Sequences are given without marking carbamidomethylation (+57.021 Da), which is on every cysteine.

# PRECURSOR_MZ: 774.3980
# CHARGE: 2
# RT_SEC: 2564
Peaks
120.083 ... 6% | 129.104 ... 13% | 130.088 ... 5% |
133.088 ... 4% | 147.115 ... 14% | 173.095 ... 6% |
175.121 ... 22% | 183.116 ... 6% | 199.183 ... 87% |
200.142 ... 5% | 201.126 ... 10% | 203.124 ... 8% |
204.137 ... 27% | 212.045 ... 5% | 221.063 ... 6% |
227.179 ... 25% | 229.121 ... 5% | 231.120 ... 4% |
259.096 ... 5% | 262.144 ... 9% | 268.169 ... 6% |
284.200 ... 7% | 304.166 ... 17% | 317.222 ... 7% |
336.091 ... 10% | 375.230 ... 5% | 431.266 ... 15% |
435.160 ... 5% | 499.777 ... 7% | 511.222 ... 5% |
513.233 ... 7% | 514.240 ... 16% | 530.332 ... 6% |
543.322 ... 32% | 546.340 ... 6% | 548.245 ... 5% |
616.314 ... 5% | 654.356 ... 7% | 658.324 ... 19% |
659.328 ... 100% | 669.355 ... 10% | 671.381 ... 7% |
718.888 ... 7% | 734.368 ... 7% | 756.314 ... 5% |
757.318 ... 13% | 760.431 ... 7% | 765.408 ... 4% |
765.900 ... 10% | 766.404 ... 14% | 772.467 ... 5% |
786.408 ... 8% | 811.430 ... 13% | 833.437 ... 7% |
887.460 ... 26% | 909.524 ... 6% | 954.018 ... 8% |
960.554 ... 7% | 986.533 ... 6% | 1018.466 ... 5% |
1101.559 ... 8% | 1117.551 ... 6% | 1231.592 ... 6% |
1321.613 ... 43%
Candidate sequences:
* IIGM(+31.99)DVTDQPALDK - 0.90
Mods: dioxidation on M4 | Formula: C65H110N16O25S | Theoretical neutral mass: 1546.7549 Da | Precursor mass error: +17.2 ppm | Matched intensity: 40% | Protein match: Enolase (eno, A0A1D2K5L8) | Order not shown by the fragments: P10-A11
Interpreted peaks:
147.115 y1
262.144 y2
375.230 y3
543.322 y5
671.381 y6
786.408 y7
887.460 y8
986.533 y9
1101.559 y10
1321.613 y12
227.179 b2
284.200 b3
129.104 y1-H2O
130.088 y1-NH3
654.356 y6-NH3
199.183 a2
336.091 int(GM(+31.99)D)
435.160 int(GM(+31.99)DV)

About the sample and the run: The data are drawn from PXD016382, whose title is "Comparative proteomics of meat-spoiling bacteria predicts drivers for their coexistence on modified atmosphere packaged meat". Experimental condition: material: bacterial cells; medium: meat simulation medium; time: exponential growth phase. Digestion of the proteins employed trypsin. The measurements used Q Exactive HF-X as the mass spectrometer and HCD for fragmentation.